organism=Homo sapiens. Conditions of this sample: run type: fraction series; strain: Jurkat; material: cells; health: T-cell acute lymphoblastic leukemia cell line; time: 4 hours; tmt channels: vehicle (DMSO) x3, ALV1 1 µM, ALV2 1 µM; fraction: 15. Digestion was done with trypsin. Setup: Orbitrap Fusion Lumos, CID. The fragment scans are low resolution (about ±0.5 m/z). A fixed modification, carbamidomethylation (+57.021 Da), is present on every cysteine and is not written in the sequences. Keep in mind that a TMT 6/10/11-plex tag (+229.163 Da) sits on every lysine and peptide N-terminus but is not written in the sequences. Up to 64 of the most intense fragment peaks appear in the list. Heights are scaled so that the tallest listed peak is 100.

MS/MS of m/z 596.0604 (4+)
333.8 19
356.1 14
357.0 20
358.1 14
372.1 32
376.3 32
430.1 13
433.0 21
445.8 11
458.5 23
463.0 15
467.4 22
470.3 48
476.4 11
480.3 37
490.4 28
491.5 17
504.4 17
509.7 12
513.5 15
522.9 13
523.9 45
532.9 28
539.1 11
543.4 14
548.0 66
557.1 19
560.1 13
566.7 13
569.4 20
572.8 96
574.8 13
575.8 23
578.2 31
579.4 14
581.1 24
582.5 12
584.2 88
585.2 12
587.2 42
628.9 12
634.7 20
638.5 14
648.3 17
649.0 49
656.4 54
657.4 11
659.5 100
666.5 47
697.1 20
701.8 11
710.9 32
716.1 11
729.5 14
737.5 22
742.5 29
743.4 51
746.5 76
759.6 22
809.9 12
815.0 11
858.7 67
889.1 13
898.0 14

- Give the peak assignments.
  659.5 y13(2+), 572.8 y17(3+), 746.5 b12(2+), 858.7 y17(2+), 656.4 y6, 743.4 y7, 470.3 y4, 666.5 b3, 480.3 b2, 710.9 b11(2+), 532.9 b7(2+), 759.6 y15(2+), 433.0 b5(2+), 569.4 y5, 333.8 b3(2+), 809.9 y16(2+), 657.4 y6 isotope, 716.1 y14(2+), 539.1 y10(2+), 476.4 b6(2+)

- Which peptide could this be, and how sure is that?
  LHWPTSLPSGDAFSSVGTHR
Confidence: high, 99%